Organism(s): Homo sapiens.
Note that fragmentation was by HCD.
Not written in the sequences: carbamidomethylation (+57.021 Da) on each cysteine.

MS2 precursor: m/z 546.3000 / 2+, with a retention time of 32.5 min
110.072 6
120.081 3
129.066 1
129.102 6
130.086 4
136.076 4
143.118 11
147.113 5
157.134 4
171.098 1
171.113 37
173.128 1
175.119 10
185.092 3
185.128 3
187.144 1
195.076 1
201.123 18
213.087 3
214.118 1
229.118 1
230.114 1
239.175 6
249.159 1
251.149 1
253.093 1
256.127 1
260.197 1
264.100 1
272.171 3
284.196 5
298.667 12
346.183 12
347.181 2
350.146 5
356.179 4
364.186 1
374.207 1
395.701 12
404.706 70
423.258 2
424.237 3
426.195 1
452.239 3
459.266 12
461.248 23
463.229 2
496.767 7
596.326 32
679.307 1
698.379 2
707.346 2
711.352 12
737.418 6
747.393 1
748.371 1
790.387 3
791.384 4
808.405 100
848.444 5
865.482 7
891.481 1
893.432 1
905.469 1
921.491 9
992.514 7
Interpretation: VALPDHLGNR
Confidence in the match: almost certain
Mods: none | Elemental formula: C47H78N16O14 | Monoisotopic mass: 1090.5883 Da | Bonds covered: 8 of 9 | Species: Homo sapiens | Residues whose order the peaks leave open: G8-N9
Peak identities: 808.405 (y7), 404.706 (y7²⁺), 171.113 (b2), 596.326 (y5), 461.248 (y8²⁺), 711.352 (y6), 346.183 (y3), 298.667 (y5²⁺), 395.701 (y7-H2O²⁺), 459.266 (y4), 143.118 (a2), 175.119 (y1), 921.491 (y8), 496.767 (y9²⁺), 110.072 (imm H), 284.196 (b3), 350.146 (internal PDH), 157.134 (internal AL-CO), 356.179 (y6²⁺), 791.384 (y7-NH3), 213.087 (internal PD), 185.092 (internal PD-CO), 790.387 (y7-H2O), 185.128 (internal AL), 452.239 (y8-H2O²⁺), 463.229 (internal LPDH), 253.093 (internal DH), 251.149 (internal HL)